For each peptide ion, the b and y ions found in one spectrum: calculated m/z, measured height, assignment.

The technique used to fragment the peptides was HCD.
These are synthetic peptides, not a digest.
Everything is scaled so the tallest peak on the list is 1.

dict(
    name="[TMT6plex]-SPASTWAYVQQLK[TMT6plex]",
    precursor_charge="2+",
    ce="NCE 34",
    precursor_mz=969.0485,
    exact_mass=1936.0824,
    msms=[(317.202, 0.42, "b1"), (376.276, 1.00, "y1"), (485.292, 0.10, "b3"), (489.360, 0.16, "y2"), (617.418, 0.15, "y3"), (673.372, 0.16, "b5"), (745.477, 0.21, "y4"), (844.545, 0.18, "y5"), (859.451, 0.09, "b6"), (930.488, 0.19, "b7"), (1007.609, 0.09, "y6"), (1078.646, 0.11, "y7"), (1093.552, 0.11, "b8"), (1192.620, 0.11, "b9"), (1320.679, 0.11, "b10")]
)

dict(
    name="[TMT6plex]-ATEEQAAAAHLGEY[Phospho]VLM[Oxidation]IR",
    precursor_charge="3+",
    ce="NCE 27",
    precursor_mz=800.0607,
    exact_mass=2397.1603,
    msms=[(175.119, 0.12, "y1"), (288.203, 0.06, "y2"), (435.238, 0.05, "y3"), (531.298, 0.04, "b3"), (548.323, 0.04, "y4"), (595.288, 0.05, "y9^2+"), (605.307, 0.97, "b10^2+"), (647.391, 0.02, "y5"), (660.340, 0.04, "b4"), (661.849, 1.00, "b11^2+"), (663.817, 0.35, "y10^2+"), (690.359, 0.17, "b12^2+"), (699.336, 0.12, "y11^2+"), (734.855, 0.10, "y12^2+"), (754.881, 0.15, "b13^2+"), (770.373, 0.05, "y13^2+"), (788.399, 0.06, "b5"), (859.436, 0.06, "b6"), (876.396, 0.07, "b14^2+"), (890.421, 0.06, "y6"), (925.930, 0.10, "b15^2+"), (930.473, 0.09, "b7"), (934.442, 0.03, "y16^2+"), (982.472, 0.09, "b16^2+"), (1001.510, 0.13, "b8"), (1019.463, 0.05, "y7"), (1055.990, 0.09, "b17^2+"), (1072.547, 0.31, "b9"), (1076.485, 0.55, "y8"), (1112.532, 0.06, "b18^2+"), (1189.569, 0.22, "y9"), (1209.606, 0.03, "b10"), (1326.628, 0.04, "y10")]
)

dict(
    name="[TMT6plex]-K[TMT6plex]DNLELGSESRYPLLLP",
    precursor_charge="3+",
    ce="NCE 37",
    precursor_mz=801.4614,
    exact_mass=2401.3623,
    msms=[(116.071, 0.91, "y1"), (229.155, 0.31, "y2"), (351.731, 0.89, "b2^2+"), (408.753, 0.32, "b3^2+"), (465.295, 0.30, "b4^2+"), (529.816, 1.00, "b5^2+"), (586.358, 0.32, "b6^2+"), (587.428, 0.08, "b1"), (614.869, 0.16, "b7^2+"), (658.385, 0.06, "b8^2+"), (702.455, 0.15, "b2"), (722.906, 0.21, "b9^2+"), (766.422, 0.06, "b10^2+"), (844.473, 0.18, "b11^2+"), (926.004, 0.14, "b12^2+"), (958.572, 0.10, "y8"), (974.531, 0.06, "b13^2+"), (1031.073, 0.68, "b14^2+"), (1058.625, 0.08, "b5"), (1087.615, 0.78, "y9"), (1144.157, 0.21, "b16^2+"), (1231.668, 0.22, "y11"), (1344.752, 0.12, "y12"), (1444.805, 0.07, "b9")]
)

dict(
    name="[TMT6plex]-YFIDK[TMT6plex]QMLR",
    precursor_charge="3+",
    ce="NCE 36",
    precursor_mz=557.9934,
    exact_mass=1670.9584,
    msms=[(175.119, 0.61, "y1"), (288.203, 0.06, "y2"), (393.234, 0.22, "b1"), (452.784, 1.00, "y5^2+"), (510.297, 0.06, "y6^2+"), (540.302, 0.33, "b2"), (563.339, 0.44, "b5^2+"), (566.839, 0.11, "y7^2+"), (627.368, 0.94, "b6^2+"), (640.373, 0.39, "y8^2+"), (653.386, 0.11, "b3"), (692.889, 0.67, "b7^2+"), (749.431, 0.44, "b8^2+"), (768.413, 0.67, "b4"), (904.560, 0.06, "y5"), (1019.587, 0.06, "y6")]
)

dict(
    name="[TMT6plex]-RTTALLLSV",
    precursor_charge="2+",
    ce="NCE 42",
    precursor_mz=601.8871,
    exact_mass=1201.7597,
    msms=[(118.086, 0.15, "y1"), (205.118, 0.52, "y2"), (318.202, 0.02, "y3"), (330.206, 0.30, "b4^2+"), (386.748, 1.00, "b5^2+"), (443.290, 0.83, "b6^2+"), (499.832, 0.16, "b7^2+"), (543.348, 0.05, "b8^2+"), (588.367, 0.02, "b3"), (659.404, 0.19, "b4"), (772.488, 0.50, "b5"), (885.572, 0.30, "b6"), (998.656, 0.03, "b7")]
)

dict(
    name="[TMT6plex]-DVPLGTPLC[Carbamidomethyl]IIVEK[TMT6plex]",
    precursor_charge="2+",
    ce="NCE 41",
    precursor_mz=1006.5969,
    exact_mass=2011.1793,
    msms=[(345.197, 1.00, "b1"), (376.276, 0.25, "y1"), (444.266, 0.47, "b2"), (505.318, 0.20, "y2"), (541.318, 0.12, "b3"), (604.387, 0.22, "y3"), (654.402, 0.10, "b4"), (711.424, 0.13, "b5"), (717.471, 0.17, "y4"), (812.472, 0.17, "b6"), (830.555, 0.06, "y5"), (990.586, 0.07, "y6"), (1022.608, 0.03, "b8"), (1103.670, 0.02, "y7"), (1182.639, 0.05, "b9"), (1200.722, 0.14, "y8"), (1295.723, 0.03, "b10"), (1301.770, 0.01, "y9"), (1358.792, 0.03, "y10"), (1408.807, 0.01, "b11"), (1568.928, 0.05, "y12")]
)

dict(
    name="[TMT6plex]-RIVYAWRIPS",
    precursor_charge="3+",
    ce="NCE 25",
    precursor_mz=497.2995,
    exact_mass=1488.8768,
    msms=[(193.639, 0.21, "b1^2+"), (203.103, 1.00, "y2"), (250.181, 0.12, "b2^2+"), (299.716, 0.17, "b3^2+"), (316.187, 0.14, "y3"), (381.247, 0.29, "b4^2+"), (416.766, 0.24, "b5^2+"), (446.737, 0.12, "y7^2+"), (509.805, 0.20, "b6^2+"), (587.856, 0.14, "b7^2+"), (658.367, 0.47, "y5"), (729.404, 0.44, "y6"), (892.468, 0.18, "y7")]
)

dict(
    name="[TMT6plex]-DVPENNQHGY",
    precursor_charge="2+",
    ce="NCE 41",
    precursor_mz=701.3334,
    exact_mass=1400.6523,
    msms=[(239.103, 0.01, "y2"), (345.197, 0.62, "b1"), (376.162, 0.19, "y3"), (444.266, 1.00, "b2"), (541.318, 0.06, "b3"), (670.361, 0.33, "b4"), (784.404, 0.27, "b5"), (898.447, 0.23, "b6"), (958.401, 0.02, "y8"), (1026.505, 0.10, "b7")]
)

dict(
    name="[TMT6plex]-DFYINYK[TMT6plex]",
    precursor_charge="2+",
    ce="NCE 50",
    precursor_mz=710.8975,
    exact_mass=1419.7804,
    msms=[(345.197, 1.00, "b1"), (376.276, 0.14, "y1"), (465.268, 0.06, "y5^2+"), (492.266, 0.39, "b2"), (539.339, 0.06, "y2"), (653.382, 0.05, "y3"), (655.329, 0.18, "b3"), (766.466, 0.01, "y4"), (768.413, 0.02, "b4"), (882.456, 0.01, "b5")]
)